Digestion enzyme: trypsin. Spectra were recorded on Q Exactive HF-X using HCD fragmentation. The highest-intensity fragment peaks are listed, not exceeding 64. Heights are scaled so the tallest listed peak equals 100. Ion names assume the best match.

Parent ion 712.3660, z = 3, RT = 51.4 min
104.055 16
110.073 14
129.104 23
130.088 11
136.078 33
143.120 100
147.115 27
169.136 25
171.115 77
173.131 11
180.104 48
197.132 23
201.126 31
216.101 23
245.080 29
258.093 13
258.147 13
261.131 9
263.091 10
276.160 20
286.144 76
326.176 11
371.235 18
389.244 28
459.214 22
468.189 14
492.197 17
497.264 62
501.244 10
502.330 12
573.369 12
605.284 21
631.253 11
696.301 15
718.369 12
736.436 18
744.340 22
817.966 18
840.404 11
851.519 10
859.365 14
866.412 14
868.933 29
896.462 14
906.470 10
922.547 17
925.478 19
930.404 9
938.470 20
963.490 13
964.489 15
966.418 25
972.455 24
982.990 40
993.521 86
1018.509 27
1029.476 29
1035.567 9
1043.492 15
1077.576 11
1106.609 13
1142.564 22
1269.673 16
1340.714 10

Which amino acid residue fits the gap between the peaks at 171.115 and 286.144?
Gap: 115.029 | Match: aspartate (D) | Residue mass: 115.027

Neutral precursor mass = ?
2134.076 Da, where the mass equals 3 times (m/z − 1.00728).

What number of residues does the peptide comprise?
A total of 19 residues.

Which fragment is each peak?
147.115 (y1 +K) | 276.160 (y2 +E) | 389.244 (y3 +I) | 502.330 (y4 +I) | 573.369 (y5 +A) | 736.436 (y6 +Y) | 896.462 (y7 +C[Carbamidomethyl]) | 993.521 (y8 +P) | 497.264 (y8^2+) | 1106.609 (y9 +L) | 1269.673 (y10 +Y) | 1340.714 (y11 +A) | 868.933 (y15^2+) | 925.478 (y16^2+ +I) | 982.990 (y17^2+ +D) | 1018.509 (y18^2+ +A) | 171.115 (b2 +VA) | 286.144 (b3 +D) | 866.412 (b9) | 1029.476 (b10 +Y) | 1142.564 (b11 +L) | 129.104 (y1-H2O) | 130.088 (y1-NH3) | 371.235 (y3-H2O) | 143.120 (a2) | 258.147 (a3) | 258.093 (int. PC[Carbamidomethyl]) | 492.197 (int. PC[Carbamidomethyl]YA) | 605.284 (int. PC[Carbamidomethyl]YAI) | 718.369 (int. PC[Carbamidomethyl]YAII) | 110.073 (immonium H) | 136.078 (immonium Y)

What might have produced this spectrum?
VADIGSDHAYLPC[Carbamidomethyl]YAIIEK - 99%